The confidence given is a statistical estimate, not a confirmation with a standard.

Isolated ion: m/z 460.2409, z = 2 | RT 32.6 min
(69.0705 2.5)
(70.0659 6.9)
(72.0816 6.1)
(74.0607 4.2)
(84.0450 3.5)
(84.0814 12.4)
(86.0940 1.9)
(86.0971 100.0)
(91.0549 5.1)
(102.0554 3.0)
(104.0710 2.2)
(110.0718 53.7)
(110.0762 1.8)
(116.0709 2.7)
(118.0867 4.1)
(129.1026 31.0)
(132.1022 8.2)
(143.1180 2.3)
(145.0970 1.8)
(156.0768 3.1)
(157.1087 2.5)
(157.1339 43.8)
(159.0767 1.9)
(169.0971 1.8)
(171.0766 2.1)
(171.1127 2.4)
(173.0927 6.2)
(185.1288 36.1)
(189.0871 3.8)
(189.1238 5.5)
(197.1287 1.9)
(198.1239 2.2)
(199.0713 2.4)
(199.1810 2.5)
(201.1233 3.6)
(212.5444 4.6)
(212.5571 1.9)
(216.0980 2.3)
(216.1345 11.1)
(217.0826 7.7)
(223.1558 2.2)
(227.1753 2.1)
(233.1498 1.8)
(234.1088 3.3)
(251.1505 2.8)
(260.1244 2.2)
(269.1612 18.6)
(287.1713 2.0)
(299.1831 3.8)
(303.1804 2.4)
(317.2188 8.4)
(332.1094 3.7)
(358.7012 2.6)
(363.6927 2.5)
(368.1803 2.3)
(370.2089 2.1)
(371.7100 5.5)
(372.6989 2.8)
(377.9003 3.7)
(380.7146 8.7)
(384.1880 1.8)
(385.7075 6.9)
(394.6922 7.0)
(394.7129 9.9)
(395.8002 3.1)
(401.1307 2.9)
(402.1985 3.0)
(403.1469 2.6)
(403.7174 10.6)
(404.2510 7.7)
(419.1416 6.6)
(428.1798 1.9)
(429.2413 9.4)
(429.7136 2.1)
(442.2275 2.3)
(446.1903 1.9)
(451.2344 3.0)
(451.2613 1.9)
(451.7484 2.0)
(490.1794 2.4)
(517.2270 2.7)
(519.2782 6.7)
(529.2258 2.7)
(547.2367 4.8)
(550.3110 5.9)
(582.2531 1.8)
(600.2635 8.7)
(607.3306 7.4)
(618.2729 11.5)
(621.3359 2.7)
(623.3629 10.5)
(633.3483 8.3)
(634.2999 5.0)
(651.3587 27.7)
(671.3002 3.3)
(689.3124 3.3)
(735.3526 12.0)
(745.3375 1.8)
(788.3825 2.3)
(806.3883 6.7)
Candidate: IATDDSKAV
How sure: 99%
Modifications: none
Molecular formula: C38H66N10O16
Calculated mass: 918.4658 Da
Mass error: +1.5 ppm
Intensity explained: 44%
Protein: Ornithine decarboxylase (ODC1, P11926)
Protein's organism: Homo sapiens
Neutral mass: 918.467 Da
Order not shown by the fragments: none
Ions assigned:
* 118.0867 = y1 +V
* 189.1238 = y2 +A
* 317.2188 = y3 +K
* 404.2510 = y4 +S
* 519.2782 = y5 +D
* 634.2999 = y6 +D
* 735.3526 = y7 +T
* 368.1803 = y7 2+
* 806.3883 = y8 +A
* 185.1288 = b2 +IA
* 171.1127 = y2-H2O
* 788.3825 = y8-H2O
* 394.6922 = y8-H2O 2+
* 157.1339 = a2
* 451.2344 = precursor-H2O 2+
* 269.1612 = internal SKA-H2O
* 287.1713 = internal SKA
* 332.1094 = internal TDD
* 402.1985 = internal DSKA
* 403.1469 = internal ATDD
* 419.1416 = internal TDDS
* 446.1903 = internal DDSK
* 72.0816 = immonium V
* 74.0607 = immonium T
* 84.0814 = immonium K-NH3
* 86.0971 = immonium L/I

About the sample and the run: In terms of species, the sample is from Homo sapiens. Sample conditions: strain: HAP1; material: cultured cells; extract: HLA class I immunopeptides (W6/32 immunoprecipitation). Undigested sample; no protease applied. Measured on Q Exactive HF (HCD).